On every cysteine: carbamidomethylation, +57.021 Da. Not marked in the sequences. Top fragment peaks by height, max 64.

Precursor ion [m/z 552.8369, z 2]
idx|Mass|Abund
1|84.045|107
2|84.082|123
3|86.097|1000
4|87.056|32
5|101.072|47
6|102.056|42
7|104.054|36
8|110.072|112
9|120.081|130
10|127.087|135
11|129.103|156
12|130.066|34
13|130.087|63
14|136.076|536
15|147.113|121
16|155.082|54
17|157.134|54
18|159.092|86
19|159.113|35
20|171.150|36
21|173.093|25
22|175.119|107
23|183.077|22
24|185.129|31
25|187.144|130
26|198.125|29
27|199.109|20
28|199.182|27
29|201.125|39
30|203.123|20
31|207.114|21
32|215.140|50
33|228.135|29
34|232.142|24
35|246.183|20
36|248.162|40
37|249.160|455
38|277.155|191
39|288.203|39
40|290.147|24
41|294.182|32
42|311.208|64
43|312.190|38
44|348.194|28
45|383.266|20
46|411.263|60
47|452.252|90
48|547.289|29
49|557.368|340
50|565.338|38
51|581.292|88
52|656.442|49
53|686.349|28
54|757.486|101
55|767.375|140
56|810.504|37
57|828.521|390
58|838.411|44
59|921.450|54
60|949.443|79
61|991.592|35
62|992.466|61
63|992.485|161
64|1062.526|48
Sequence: LYATVPTLVK
Assignment confidence: very high, 99%
Molecular formula: C53H89N11O14 | Calculated monoisotopic mass: 1103.6590 Da | Mass error: +0.2 ppm | Matched intensity: 63% | Cleavages seen: 7 of 9 | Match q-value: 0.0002 | Neutral mass: 1103.659 Da
Identified fragments:
Imm-K-NH3	84.082
Imm-L/I	86.097
y1-H2O	129.103
y1-NH3	130.087
Imm-Y	136.076
y1	147.113
int(AT-H2O)	155.082
int(AT)	173.093
int(TL-CO)	187.144
int(PT)	199.109
int(TV)	201.125
int(TL)	215.140
y2	246.183
a2	249.160
b2	277.155
b3	348.194
int(VPTL)	411.263
y5	557.368
y6	656.442
y7	757.486
y8-H2O	810.504
y8	828.521
y9	991.592

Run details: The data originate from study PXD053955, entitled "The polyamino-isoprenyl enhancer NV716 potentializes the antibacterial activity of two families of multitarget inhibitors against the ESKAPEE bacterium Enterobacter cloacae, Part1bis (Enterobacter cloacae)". Source species: Enterobacter cloacae. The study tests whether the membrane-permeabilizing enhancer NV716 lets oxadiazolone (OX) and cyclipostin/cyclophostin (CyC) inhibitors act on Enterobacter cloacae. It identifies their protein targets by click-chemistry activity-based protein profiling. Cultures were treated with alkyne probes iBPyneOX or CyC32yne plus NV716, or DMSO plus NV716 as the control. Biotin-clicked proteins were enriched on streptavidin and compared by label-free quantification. Sample details: strain: ATCC 23355; material: cell lysate; extract: streptavidin enrichment of click-labelled proteins. Digestion was done with trypsin. Spectrometer: Q Exactive Plus. Peaks come from MaxQuant's processed lists, in which most multiply charged fragments are given as 1+.